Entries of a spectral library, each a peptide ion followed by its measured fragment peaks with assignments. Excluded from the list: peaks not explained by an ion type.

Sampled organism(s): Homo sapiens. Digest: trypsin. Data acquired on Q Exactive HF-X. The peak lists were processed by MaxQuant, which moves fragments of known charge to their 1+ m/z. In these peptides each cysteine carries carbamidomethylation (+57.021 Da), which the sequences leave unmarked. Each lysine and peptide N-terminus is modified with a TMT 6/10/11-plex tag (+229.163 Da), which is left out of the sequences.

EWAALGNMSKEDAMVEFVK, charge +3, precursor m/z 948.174
120.081 (5) <imm(F)>
230.170 (41) <whole tag>
331.218 (5) <a1>
359.213 (17) <b1>
376.275 (24) <y1>
475.345 (6) <y2>
545.292 (8) <b2>
616.330 (12) <b3>
622.413 (8) <y3>
687.366 (13) <b4>
751.456 (6) <y4>
800.451 (7) <b5>
850.524 (6) <y5>
857.472 (2) <b6>
971.516 (2) <b7>
981.564 (4) <y6>
1052.602 (8) <y7>
1167.628 (3) <y8>
1296.671 (2) <y9>
1675.890 (3) <b11>
1790.917 (23) <b12>
1861.955 (7) <b13>
1992.990 (7) <b14>
2043.067 (8) <y14>
2092.062 (5) <b15>
2156.149 (3) <y15>
2221.104 (9) <b16>
2227.185 (5) <y16>
2298.223 (5) <y17>
2368.166 (5) <b17>
2484.304 (4) <y18>
2842.513 (100) <prec>
Assignment confidence: almost certain

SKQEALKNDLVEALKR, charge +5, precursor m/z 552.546
102.055 (4) <imm(E)>
112.087 (4) <imm(R-NH3)>
175.119 (28) <y1>
230.170 (42) <whole tag>
337.733 (4) <b2++>
515.351 (5) <y2-NH3>
549.144 (6) <prec-NH3^5>
549.341 (6) <b6-H2O++>
646.466 (5) <a2>
699.472 (4) <y4-NH3>
716.499 (45) <y4>
802.519 (5) <b3>
828.515 (5) <y5-NH3>
903.567 (6) <a4>
931.562 (17) <b4>
944.609 (5) <y6>
1002.599 (9) <b5>
1057.694 (37) <y7>
1115.684 (5) <b6>
1472.942 (8) <b7>
1586.984 (5) <b8>
1702.013 (100) <b9>
1815.096 (33) <b10>
1828.146 (10) <y12>
1914.167 (15) <b11>
2043.209 (31) <b12>
2085.244 (6) <y14>
2114.241 (7) <b13>
2442.501 (6) <y15>
Assignment confidence: almost certain